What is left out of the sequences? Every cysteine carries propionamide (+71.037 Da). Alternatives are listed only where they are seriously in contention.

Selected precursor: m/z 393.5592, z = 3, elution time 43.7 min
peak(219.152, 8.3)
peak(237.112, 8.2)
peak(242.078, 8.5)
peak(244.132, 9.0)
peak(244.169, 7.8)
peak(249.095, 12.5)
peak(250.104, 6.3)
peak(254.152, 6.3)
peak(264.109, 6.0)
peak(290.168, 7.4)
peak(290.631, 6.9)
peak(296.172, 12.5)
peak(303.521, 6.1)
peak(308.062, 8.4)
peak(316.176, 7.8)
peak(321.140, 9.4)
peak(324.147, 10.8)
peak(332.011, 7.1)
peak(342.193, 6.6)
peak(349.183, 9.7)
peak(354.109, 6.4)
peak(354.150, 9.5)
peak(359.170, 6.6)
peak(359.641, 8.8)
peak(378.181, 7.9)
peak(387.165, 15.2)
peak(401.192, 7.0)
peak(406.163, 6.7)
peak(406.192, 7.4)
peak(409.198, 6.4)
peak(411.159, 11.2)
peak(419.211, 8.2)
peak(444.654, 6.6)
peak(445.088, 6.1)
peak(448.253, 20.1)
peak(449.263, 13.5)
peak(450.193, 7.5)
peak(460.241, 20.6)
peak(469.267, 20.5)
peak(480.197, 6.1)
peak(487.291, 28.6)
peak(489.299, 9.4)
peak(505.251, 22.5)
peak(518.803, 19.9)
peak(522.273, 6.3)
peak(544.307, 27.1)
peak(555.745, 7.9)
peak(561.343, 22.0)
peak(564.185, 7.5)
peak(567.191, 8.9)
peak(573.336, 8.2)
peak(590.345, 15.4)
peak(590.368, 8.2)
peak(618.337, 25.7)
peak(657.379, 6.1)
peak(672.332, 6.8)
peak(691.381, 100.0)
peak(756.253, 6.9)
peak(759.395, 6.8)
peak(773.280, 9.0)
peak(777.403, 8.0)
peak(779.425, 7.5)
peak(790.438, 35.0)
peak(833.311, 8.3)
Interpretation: LQHGS[-18.0106]ILGFPK
P(correct): 0.85
Mods: dehydration on S5; Chemical formula: C56H87N15O13; Share of listed intensity explained: 22%; Cleavages seen: 5 of 10
Peak identities: y2+ = 244.169; b4-NH3+ = 419.211; y4+ = 448.253; y9++ = 469.267; b5+ = 505.251; y5-NH3+ = 544.307; y5+ = 561.343; a6+ = 590.345; b6+ = 618.337

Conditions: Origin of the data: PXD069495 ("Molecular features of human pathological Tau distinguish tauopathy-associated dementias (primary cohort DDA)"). Material from Homo sapiens was analysed. Proteins were subjected to digestion with trypsin. Recorded on timsTOF Pro.